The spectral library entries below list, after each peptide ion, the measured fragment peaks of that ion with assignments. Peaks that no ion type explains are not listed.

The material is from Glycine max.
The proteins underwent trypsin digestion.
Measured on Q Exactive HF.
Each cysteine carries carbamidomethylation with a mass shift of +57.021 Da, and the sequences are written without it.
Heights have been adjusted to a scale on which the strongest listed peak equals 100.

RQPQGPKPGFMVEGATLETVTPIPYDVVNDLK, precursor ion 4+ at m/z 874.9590
243.134, 8 int LE
260.196, 18 y2
261.123, 5 int PY
285.166, 30 b2
302.174, 5 int TVT
376.151, 29 int PYD
475.218, 17 int PYDV
489.268, 7 y4
510.279, 22 b4
531.779, 19 y9^2+
561.283, 8 b16^3+
567.300, 7 b5
574.289, 7 int PYDVV
588.331, 6 y5
662.354, 8 b12^2+
687.404, 17 y6
726.875, 6 b13^2+
742.387, 21 b21^3+
755.395, 16 b14^2+
790.903, 18 b15^2+
792.445, 18 b7
832.421, 28 b16-H2O^2+
841.428, 26 b16^2+
889.454, 7 b17-NH3^2+
962.487, 25 b18^2+
1004.008, 35 b19-H2O^2+
1062.546, 100 y9
1272.684, 70 y11
1373.737, 24 y12
P(correct): 99%

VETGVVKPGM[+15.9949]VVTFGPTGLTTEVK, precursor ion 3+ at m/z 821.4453
201.123, 88 a2
228.171, 11 y2-H2O
229.118, 84 b2
240.134, 6 int TGV-H2O
246.182, 10 y2
258.144, 36 int TGV
330.169, 11 b3
357.213, 22 b7^2+
369.175, 8 b4-H2O
387.190, 10 b4
401.185, 23 int PGM[+15.9949]V
458.259, 8 y4-H2O
473.265, 9 y9^2+
476.273, 10 y4
486.260, 26 b5
500.255, 11 int PGM[+15.9949]VV
577.323, 11 y5
747.424, 25 y7
848.480, 11 y8
945.525, 53 y9
985.538, 8 y10-NH3
1002.537, 100 y10
1149.587, 98 b23-H2O^2+
1250.664, 53 y12
1332.694, 35 y13-NH3
P(correct): 99%

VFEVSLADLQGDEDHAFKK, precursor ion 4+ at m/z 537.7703
219.149, 100 a2
247.144, 68 b2
254.149, 21 int SLA-H2O
272.160, 7 int SLA
275.208, 31 y2
299.171, 8 int LQG
300.155, 22 int LAD
356.172, 7 int HAF
376.185, 91 b3
387.189, 18 int SLAD
422.276, 26 y3
447.263, 9 a4
463.221, 8 int FEVS
475.256, 24 b4
493.313, 40 y4
523.749, 16 y9^2+
544.278, 23 b5-H2O
562.289, 9 b5
579.267, 21 y10-NH3^2+
630.370, 50 y5
675.366, 9 b6
745.406, 9 y6
874.447, 8 y7
1028.473, 16 y9-H2O
1046.495, 62 y9
1157.537, 23 y10-NH3
1174.563, 8 y10
P(correct): 99%

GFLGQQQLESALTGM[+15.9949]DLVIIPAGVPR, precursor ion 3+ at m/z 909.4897
201.123, 3 int DL-CO
205.064, 2 int GM[+15.9949]
205.096, 5 b2
211.144, 2 int IP
213.159, 2 int LV
226.118, 4 int PAG
229.117, 3 int DL
255.144, 10 y2-NH3
263.070, 8 int M[+15.9949]D
272.172, 14 y2
298.681, 3 y6^2+
299.173, 4 int LGQ
318.179, 7 b3
320.091, 17 int GM[+15.9949]D
325.186, 9 int PAGV
421.136, 18 int TGM[+15.9949]D
428.265, 3 y4
486.240, 3 b5-NH3
499.304, 4 y5
596.351, 100 y6
709.437, 42 y7
822.516, 75 y8
872.462, 3 b8
921.586, 48 y9
1001.503, 4 b9
1034.666, 7 y10
1149.702, 4 y11
1272.653, 4 b12
1692.771, 3 b16
P(correct): 99%

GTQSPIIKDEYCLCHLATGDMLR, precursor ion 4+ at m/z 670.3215
212.103, 6 int ATG-H2O
230.114, 6 int ATG
269.125, 18 b3-H2O
271.177, 8 y2-NH3
280.166, 6 int SPI-H2O
288.203, 63 y2
298.176, 19 int SPI
324.228, 7 int PII
356.154, 7 b4-H2O
419.244, 38 y3
507.264, 6 y9^2+
566.294, 19 b6-H2O
587.281, 6 y10^2+
591.293, 18 y5
692.338, 41 y6
723.840, 8 y12^2+
763.378, 100 y7
769.041, 12 y19^3+
769.377, 25 y19^3+ M+1
798.059, 8 y20^3+
869.893, 6 y14^2+
876.463, 54 y8
927.403, 23 y15^2+
991.455, 29 y16^2+
1013.523, 22 y9
1047.998, 14 y17^2+
1173.555, 20 y10
1286.630, 7 y11
1446.674, 6 y12
P(correct): 99%